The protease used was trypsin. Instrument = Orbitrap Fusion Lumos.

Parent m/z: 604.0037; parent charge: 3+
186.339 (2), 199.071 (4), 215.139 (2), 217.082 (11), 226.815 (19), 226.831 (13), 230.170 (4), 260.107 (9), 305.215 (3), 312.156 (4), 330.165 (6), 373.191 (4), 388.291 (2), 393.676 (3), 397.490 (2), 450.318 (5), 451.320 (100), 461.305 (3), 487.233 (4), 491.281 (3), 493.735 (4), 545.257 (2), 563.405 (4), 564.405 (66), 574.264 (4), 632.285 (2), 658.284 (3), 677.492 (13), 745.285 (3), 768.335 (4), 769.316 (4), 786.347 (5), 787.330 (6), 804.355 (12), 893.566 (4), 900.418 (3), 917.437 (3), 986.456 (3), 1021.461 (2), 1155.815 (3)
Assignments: 451.320 y1, 564.405 y2, 677.492 y3, 893.566 y5, 260.107 b2, 373.191 b3, 487.233 b4, 574.264 b5, 804.355 b7, 917.437 b8, 658.284 b6-NH3, 786.347 b7-H2O, 787.330 b7-NH3, 900.418 b8-NH3, 986.456 b9-H2O, 199.071 SE-H2O internal, 217.082 SE internal, 312.156 EIS-H2O internal, 330.165 EIS internal, 305.215 whole tag
Best candidate: MQLNSTEISELIK[TMTpro]
Probability: 0.99
PTMs: a TMTpro tag on K13; Monoisotopic mass: 1808.9878 Da; Precursor mass error: +0.8 ppm; Cleavages seen: 9 of 12